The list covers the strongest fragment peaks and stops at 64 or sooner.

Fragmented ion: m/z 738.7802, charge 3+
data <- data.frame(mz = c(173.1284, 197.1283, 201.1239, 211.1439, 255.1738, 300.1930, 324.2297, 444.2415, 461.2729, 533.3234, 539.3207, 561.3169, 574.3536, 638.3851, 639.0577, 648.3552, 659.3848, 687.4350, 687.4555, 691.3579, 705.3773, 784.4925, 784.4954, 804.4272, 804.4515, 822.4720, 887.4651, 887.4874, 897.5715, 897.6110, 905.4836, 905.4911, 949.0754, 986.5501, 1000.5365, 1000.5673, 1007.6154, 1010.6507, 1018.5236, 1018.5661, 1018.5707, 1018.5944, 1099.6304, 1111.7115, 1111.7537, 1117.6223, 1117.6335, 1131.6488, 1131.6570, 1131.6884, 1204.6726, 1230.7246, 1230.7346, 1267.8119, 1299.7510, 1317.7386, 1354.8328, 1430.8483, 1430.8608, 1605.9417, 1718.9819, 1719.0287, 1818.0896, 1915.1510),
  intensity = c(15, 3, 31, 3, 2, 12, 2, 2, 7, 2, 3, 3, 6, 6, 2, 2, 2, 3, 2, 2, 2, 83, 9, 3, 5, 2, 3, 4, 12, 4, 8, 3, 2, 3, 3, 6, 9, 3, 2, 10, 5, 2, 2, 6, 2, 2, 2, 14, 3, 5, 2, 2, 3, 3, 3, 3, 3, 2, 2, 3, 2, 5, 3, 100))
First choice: TVVPVIGGHSGVTIIPLLSQVK [99%]
PTMs: none; Monoisotopic mass: 2213.3147 Da; Precursor error: +1.8 ppm; Cleavages seen: 14 of 21
Peaks accounted for: 173.1284: a2, 197.1283: int(VP), 201.1239: b2, 211.1439: int(IP), 300.1930: b3, 324.2297: int(IIP), 444.2415: y4-NH3, 461.2729: y4, 539.3207: int(PLLSQ), 561.3169: int(PVIGGH), 574.3536: y5, 638.3851: int(PLLSQV), 659.3848: b14++, 687.4350: y6, 784.4925: y7, 897.5715: y8, 949.0754: y19-H2O++, 986.5501: b11-H2O, 1007.6154: y20++, 1010.6507: y9, 1111.7115: y10, 1204.6726: b13, 1267.8119: y12, 1299.7510: b14-H2O, 1317.7386: b14, 1354.8328: y13, 1430.8483: b15, 1605.9417: y16, 1719.0287: y17, 1818.0896: y18, 1915.1510: y19

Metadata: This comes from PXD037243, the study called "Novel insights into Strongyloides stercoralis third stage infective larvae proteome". The sample was obtained from Strongyloides stercoralis. Experimental condition: material: infective third-stage larvae (iL3); time: 3 days agar plate culture; extract: RapiGest SF in TEAB lysate, tryptic digest. Enzyme used for proteolysis: trypsin. The mass spectrometer used for acquisition was TripleTOF 5600.